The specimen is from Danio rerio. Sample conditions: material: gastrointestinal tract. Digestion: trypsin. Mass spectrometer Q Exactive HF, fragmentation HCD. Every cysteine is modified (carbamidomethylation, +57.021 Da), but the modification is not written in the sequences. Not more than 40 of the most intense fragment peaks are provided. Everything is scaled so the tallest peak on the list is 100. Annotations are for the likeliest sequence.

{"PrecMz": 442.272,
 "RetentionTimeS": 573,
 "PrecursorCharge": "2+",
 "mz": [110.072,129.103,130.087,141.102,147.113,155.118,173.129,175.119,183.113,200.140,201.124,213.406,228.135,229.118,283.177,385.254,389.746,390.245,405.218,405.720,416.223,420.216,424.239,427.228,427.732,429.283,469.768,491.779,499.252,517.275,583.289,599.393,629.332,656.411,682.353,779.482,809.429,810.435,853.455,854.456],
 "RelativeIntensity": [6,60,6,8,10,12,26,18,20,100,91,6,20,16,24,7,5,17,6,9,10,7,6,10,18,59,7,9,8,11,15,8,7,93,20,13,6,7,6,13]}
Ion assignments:
m/z 200.140: a2
m/z 656.411: y7
m/z 129.103: y1-H2O
m/z 429.283: y4
m/z 283.177: int. PGK
m/z 228.135: b2
m/z 147.113: y1
m/z 599.393: y6
m/z 385.254: y8++
m/z 130.087: y1-NH3
Assignment: NLGGIPGKK
Certainty: confident
Chemical formula: C39H70N12O11; Calculated mass: 882.5287 Da; Taxon: Danio rerio; Observed mass: 882.529 Da; Residues whose order the peaks leave open: G4-I5, P6-K8